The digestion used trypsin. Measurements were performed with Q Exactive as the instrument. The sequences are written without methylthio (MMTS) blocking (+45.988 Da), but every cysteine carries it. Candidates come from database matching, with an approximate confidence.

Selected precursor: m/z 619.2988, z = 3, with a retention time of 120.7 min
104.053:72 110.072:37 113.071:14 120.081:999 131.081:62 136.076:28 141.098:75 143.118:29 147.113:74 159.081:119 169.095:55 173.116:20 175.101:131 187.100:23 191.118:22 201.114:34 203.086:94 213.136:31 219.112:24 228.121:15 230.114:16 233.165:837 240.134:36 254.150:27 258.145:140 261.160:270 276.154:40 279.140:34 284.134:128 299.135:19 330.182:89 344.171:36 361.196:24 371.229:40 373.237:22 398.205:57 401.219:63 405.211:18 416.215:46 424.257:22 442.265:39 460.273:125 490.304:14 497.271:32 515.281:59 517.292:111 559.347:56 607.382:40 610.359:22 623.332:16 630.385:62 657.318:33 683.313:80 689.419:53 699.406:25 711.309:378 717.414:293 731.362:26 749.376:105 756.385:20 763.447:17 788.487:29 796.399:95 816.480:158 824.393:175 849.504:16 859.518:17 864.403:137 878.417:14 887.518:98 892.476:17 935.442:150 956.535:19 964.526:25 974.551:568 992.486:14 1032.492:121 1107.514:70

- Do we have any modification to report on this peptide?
  No, none.

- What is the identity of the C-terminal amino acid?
  Residue: arginine (R).

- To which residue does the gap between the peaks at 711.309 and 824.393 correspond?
  The gap is 113.084, which matches leucine or isoleucine (L/I), residue mass 113.084.

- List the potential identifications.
  1. YRDFEIPADMTGVWR - 0.99

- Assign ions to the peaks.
  361.20 -> y2; 517.29 -> y4; 749.38 -> y6; 864.40 -> y7; 935.44 -> y8; 1032.49 -> y9; 711.31 -> b5; 824.39 -> b6; 992.49 -> b8; 1107.51 -> b9; 344.17 -> y2-NH3; 731.36 -> y6-H2O; 683.31 -> a5; 796.40 -> a6; 240.13 -> internal TGV-H2O; 258.15 -> internal TGV; 104.05 -> immonium M; 120.08 -> immonium F; 136.08 -> immonium Y
Likely also present: FLSAVSAVLAEK [z=2] - 147.11 -> y1; 261.16 -> b2; 276.15 -> y2; 559.35 -> y5; 630.39 -> y6; 717.41 -> y7; 816.48 -> y8; 887.52 -> y9; 974.55 -> y10